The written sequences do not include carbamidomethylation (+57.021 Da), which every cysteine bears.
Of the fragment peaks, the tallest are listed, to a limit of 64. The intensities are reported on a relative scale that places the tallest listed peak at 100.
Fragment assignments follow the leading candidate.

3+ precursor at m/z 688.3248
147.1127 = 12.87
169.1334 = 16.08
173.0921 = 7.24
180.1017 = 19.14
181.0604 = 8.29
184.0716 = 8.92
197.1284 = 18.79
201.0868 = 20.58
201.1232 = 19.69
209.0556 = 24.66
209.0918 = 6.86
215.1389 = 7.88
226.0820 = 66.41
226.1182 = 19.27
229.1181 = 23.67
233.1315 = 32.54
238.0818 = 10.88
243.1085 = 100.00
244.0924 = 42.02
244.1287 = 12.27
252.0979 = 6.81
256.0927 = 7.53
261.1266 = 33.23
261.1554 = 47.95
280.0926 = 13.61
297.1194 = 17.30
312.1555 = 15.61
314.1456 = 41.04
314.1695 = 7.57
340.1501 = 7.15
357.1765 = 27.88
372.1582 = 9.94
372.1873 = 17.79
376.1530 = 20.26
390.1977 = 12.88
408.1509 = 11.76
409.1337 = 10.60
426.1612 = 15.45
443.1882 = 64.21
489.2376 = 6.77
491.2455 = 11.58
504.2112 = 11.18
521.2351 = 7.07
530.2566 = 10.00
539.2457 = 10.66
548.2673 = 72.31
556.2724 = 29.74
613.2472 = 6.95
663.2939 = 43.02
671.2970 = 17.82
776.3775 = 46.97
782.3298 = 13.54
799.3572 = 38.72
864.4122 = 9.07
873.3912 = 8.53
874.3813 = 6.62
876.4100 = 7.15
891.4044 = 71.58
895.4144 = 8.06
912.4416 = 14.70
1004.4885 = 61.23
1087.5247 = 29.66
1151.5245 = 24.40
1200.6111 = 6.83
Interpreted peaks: 147.11 is y1 | 261.16 is y2 | 390.20 is y3 | 491.25 is y4 | 548.27 is y5 | 663.29 is y6 | 776.38 is y7 | 891.40 is y8 | 1004.49 is y9 | 1151.52 is y10 | 243.11 is b2 | 314.15 is b3 | 443.19 is b4 | 556.27 is b5 | 671.30 is b6 | 799.36 is b7 | 912.44 is b8 | 244.13 is y2-NH3 | 372.19 is y3-H2O | 530.26 is y5-H2O | 873.39 is y8-H2O | 874.38 is y8-NH3 | 1087.52 is y10-CH4SO | 1200.61 is y11-CH4SO | 226.08 is b2-NH3 | 297.12 is b3-NH3 | 426.16 is b4-NH3 | 539.25 is b5-NH3 | 782.33 is b7-NH3 | 895.41 is b8-NH3 | 173.09 is internal AE-CO | 201.09 is internal AE | 201.12 is internal ID-CO | 229.12 is internal ID | 233.13 is internal IM(+15.99)-CO | 244.09 is internal DQ | 261.13 is internal IM(+15.99) | 314.17 is internal AEI | 357.18 is internal IDQ | 376.15 is internal M(+15.99)ID | 489.24 is internal IM(+15.99)ID | 504.21 is internal DQIM(+15.99)
Ranking:
* NQAEIDQIM(+15.99)IDLDGTENK: 99%
Mods: oxidation on M9; Molecular formula: C84H139N23O35S; Error: +0.1 ppm; Intensity explained: 82%; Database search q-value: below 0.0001; Protein match: Enolase (eno, B6EKL8); Residues: 86-103; Protein's organism: Aliivibrio salmonicida; Precursor neutral mass: 2061.953 Da; Stretches of unproven order: N1-Q2

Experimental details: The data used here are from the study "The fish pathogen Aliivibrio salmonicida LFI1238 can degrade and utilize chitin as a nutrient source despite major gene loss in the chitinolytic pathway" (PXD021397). Organism(s): Aliivibrio salmonicida LFI1238. The sample was digested using trypsin. Instrument: Q Exactive, HCD.